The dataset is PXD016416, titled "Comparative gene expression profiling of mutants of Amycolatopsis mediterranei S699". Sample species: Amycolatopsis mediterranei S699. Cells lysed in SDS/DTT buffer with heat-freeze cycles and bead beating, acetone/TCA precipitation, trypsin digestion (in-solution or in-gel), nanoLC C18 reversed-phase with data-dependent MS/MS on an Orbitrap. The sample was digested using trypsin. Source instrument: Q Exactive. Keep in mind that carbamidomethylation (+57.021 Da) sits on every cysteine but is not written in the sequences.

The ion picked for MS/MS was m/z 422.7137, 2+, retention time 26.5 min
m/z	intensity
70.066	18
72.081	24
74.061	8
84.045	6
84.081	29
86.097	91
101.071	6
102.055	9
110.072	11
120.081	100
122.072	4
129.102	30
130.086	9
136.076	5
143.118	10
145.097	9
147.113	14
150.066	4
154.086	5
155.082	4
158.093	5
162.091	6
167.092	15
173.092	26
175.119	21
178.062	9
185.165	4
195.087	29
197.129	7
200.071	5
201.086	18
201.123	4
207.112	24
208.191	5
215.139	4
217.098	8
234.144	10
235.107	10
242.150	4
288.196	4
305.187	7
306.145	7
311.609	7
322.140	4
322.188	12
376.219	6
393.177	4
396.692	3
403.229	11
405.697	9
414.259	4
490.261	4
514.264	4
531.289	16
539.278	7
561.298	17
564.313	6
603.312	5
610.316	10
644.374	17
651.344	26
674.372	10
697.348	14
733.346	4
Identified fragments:
| m/z | ion |
|---|---|
| 84.081 | Imm-K-NH3 |
| 120.081 | Imm-F |
| 129.102 | y1-H2O+ |
| 130.086 | y1-NH3+ |
| 136.076 | Imm-Y |
| 147.113 | y1+ |
| 207.112 | a2+ |
| 217.098 | b2-H2O+ |
| 234.144 | y2+ |
| 235.107 | b2+ |
| 305.187 | y3+ |
| 306.145 | b3+ |
| 322.140 | internal SAY |
| 376.219 | y4+ |
| 393.177 | internal SAYA |
| 539.278 | y5+ |
| 610.316 | y6+ |
| 697.348 | y7+ |
Peptide: FSAYAASK (almost certain)
PTMs: none
Calculated monoisotopic mass: 843.4127 Da
Error: +0.2 ppm
Backbone bonds with an ion: 7 of 7
Observed mass: 843.413 Da
Order taken from the database: none